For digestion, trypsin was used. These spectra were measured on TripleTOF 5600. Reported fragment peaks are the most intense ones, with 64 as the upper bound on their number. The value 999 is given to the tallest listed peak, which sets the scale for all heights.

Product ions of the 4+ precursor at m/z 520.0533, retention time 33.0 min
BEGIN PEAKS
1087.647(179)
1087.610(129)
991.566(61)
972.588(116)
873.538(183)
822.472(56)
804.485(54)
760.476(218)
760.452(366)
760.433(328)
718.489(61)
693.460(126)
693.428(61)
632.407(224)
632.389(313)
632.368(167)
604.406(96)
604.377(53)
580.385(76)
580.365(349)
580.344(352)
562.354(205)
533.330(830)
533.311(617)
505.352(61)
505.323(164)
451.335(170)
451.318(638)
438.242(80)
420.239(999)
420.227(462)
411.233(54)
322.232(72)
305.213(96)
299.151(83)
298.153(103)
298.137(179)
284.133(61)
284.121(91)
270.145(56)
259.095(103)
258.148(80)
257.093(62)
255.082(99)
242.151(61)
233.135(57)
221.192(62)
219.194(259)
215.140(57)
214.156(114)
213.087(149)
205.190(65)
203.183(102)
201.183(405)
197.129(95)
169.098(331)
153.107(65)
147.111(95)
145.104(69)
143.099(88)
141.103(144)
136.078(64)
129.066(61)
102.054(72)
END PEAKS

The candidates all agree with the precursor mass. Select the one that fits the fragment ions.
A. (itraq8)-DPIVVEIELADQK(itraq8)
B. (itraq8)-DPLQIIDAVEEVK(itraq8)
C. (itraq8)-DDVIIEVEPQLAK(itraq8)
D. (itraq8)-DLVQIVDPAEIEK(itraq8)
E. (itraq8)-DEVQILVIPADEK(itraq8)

The answer is (itraq8)-DLVQIVDPAEIEK(itraq8), option D. b and y ions that find a matching peak: 2 for A, 2 for B, 2 for C, 10 for D and 3 for E.

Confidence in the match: very high
Labelled peaks: imm E 102.054, PA-CO internal 141.103, PA internal 169.098, DP internal 213.087, QI-CO internal 214.156, QI internal 242.151, intact tag 305.213, b(1) 420.239, y(1) 451.318, a(2) 505.323, b(2) 533.330, y(2)-H2O 562.354, y(2) 580.365, a(3) 604.406, b(3) 632.389, b(4) 760.452, y(4)-H2O 804.485, y(4) 822.472, b(5) 873.538, b(6) 972.588, y(7)-H2O 1087.610, b(7) 1087.647